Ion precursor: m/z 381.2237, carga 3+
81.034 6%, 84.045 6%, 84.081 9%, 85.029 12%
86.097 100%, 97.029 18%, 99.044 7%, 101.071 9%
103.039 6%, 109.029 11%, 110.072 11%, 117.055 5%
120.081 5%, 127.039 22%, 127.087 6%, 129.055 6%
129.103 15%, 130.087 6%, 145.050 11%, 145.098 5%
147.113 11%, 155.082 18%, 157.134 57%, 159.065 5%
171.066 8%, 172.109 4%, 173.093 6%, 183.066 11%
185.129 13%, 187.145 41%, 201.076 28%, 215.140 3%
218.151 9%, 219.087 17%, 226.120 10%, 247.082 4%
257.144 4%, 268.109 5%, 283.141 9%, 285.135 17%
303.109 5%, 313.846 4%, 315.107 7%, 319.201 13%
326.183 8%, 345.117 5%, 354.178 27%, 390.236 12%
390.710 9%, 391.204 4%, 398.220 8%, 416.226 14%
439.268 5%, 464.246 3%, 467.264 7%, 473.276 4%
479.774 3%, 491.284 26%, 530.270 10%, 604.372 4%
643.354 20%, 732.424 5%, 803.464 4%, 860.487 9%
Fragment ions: imm. L/I (86.097) | a2 (157.134) | PGAGA internal (354.178) | y5 (491.284) | y1-18 (129.103) | b2 (185.129) | y3 (319.201) | y4 (390.236) | y1 (147.113) | PGA internal (226.120) | y10 (860.487) | y2 (218.151) | imm. K-17 (84.081) | PGAG internal (283.141) | b6 (467.264) | y1-17 (130.087) | a6 (439.268) | y8 (732.424) | y9 (803.464) | y6 (604.372) | y5-18 (473.276)
Proposed peptide: AIPGAGAITATAK
Posterior probability: 99%
Next best: none found
Modifications: none | Theoretical neutral mass: 1140.6503 Da | Mass error: -0.9 ppm | Share of listed intensity explained: 46% | From protein: Flagellar hook-associated protein 2 (fliD, Q884Y5) | Protein positions: 225-237

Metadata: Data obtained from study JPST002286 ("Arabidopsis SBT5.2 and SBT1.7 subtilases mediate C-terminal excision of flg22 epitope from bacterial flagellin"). Sample details: organism: Arabidopsis thaliana; strain: Columbia; material: submerged culture medium; genotype: wild type; medium: B5 liquid medium with 1% sucrose; extract: Lys-C/trypsin digest. Digestion was done with trypsin. The measurements used Q Exactive as the mass spectrometer and HCD for fragmentation.